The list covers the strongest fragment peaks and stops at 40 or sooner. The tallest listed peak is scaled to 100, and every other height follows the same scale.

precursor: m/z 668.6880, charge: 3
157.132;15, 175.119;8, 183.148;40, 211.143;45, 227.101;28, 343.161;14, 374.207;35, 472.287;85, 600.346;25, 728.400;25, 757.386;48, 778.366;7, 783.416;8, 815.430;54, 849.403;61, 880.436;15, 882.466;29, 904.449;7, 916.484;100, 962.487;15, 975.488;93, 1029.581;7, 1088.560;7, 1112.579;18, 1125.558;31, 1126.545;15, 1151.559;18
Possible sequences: {"LRDGSLDFAITSQQPLSR": 0.50, "LRDGSLDFALTSQQPLSR": 0.50}
Mass alone cannot separate the I and L versions.
Neutral mass: 2003.042 Da
Fragment annotation, taking the likeliest candidate: y8 916.484, b9 975.488, y4 472.287, y7 815.430, b7 757.386, int. PL 211.143, int. PL-CO 183.148, y6 728.400, y5 600.346, y1 175.119, b10 1088.560, b8 904.449, y9 1029.581

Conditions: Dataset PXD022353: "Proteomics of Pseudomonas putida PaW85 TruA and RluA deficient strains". Organism(s): Pseudomonas putida KT2440. Conditions of this sample: strain: PaW85 (KT2440 isogenic); material: whole cells; genotype: rluA deletion; medium: M9 glucose + casamino acids; time: mid-log phase. The digestion used trypsin. The peptides were measured on LTQ Orbitrap XL.